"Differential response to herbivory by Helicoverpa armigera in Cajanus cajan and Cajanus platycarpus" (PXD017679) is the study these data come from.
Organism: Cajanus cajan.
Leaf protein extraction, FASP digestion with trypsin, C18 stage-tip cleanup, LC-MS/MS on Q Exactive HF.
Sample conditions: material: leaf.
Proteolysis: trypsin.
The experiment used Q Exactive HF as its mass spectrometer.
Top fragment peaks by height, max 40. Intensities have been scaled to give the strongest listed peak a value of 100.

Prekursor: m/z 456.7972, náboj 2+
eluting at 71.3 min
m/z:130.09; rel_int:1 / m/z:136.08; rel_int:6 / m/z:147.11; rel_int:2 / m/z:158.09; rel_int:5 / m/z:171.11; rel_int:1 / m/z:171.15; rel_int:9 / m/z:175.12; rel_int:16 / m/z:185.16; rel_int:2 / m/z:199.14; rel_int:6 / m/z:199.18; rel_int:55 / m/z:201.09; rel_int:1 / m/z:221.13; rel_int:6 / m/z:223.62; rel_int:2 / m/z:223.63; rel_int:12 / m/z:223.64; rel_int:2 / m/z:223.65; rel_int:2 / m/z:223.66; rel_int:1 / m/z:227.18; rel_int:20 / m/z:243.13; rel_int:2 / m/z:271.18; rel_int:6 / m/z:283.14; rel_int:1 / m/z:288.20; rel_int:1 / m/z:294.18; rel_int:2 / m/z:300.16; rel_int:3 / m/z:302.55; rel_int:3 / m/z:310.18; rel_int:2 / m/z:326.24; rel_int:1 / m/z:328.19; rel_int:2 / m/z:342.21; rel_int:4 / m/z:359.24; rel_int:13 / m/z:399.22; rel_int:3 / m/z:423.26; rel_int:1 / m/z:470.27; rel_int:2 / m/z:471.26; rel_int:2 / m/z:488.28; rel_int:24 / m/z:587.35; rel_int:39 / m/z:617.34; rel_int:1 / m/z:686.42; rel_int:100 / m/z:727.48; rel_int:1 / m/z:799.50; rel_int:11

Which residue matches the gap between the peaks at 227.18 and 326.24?
A difference of 99.06 is observed; it matches valine (V), residue mass 99.07.

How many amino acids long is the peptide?
It contains 8 residues.

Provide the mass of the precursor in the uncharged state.
911.580 Da, which is the difference m/z − 1.00728 multiplied by 2.

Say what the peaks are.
{"175.12": "y1", "288.20": "y2", "359.24": "y3", "488.28": "y4", "587.35": "y5", "294.18": "y5^2", "686.42": "y6", "799.50": "y7", "227.18": "b2", "326.24": "b3", "158.09": "y1-NH3", "271.18": "y2-NH3", "342.21": "y3-NH3", "470.27": "y4-H2O", "471.26": "y4-NH3", "199.18": "a2", "171.15": "int(VV-CO)", "199.14": "int(VV)", "201.09": "int(EA)", "300.16": "int(VEA)", "310.18": "int(VVE-H2O)", "328.19": "int(VVE)", "399.22": "int(VVEA)"}

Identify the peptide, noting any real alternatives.
LIVVEALR
Posterior probability: 99%

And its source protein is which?
Cytochrome P450 97B2 (KK1_025378, A0A151SCY3), residues 376 to 383.

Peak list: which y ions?
y1, y2, y3, y4, y5, y6 and y7.

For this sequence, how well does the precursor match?
The computed m/z is 456.7975; the error is therefore -0.6 ppm.

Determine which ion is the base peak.
The peak at m/z 686.42 is the ion y6, which here means the last 6 residues (VVEALR), charge 1+.